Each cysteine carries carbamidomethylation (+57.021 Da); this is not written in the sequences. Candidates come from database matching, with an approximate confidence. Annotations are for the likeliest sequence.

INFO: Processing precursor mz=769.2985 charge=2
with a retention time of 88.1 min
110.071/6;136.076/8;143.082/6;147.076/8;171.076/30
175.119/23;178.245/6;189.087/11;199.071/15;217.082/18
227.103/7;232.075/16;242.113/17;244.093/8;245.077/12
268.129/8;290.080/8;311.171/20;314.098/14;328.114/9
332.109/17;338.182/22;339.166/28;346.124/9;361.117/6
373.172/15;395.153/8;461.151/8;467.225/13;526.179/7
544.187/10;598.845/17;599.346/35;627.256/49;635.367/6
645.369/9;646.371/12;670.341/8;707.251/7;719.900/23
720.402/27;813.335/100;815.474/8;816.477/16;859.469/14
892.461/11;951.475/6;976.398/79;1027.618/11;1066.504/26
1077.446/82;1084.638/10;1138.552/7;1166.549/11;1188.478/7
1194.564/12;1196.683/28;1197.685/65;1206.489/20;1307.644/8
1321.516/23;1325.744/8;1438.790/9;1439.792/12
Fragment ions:
immonium Y 136.076
y1 175.119
a2 189.087
b2-H2O 199.071
b2 217.082
int. DQ[Deamidated] 245.077
int. CE 290.080
b3-H2O 314.098
int. TDQ[Deamidated]-H2O 328.114
b3 332.109
y2 338.182
int. TDQ[Deamidated] 346.124
b4 461.151
y3 467.225
b5-H2O 544.187
y4 627.256
b6-H2O 707.251
y5 813.335
y6 976.398
y7 1077.446
y8-H2O 1188.478
y8 1206.489
y9 1321.516
Proposed peptide: N[Deamidated]TDQ[Deamidated]TYWCEYR
Confidence in the match: high
Precursor mass error: -0.2 ppm | Cleavages seen: 9 of 10 | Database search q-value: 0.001 | Protein match: Fibroblast growth factor-binding protein 2 (FGFBP2, Q9BYJ0) | Taxon: Homo sapiens | Residues the ladder does not order: N1-T2

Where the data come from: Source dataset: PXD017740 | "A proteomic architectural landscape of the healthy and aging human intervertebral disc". The specimen is from Homo sapiens. Conditions of this sample: material: intervertebral disc; extract: 4M guanidine hydrochloride extract, tryptic peptides; fraction: high pH reversed-phase fraction 2. The sample was digested using trypsin. Fragmentation by HCD; spectra measured on Orbitrap Fusion Lumos.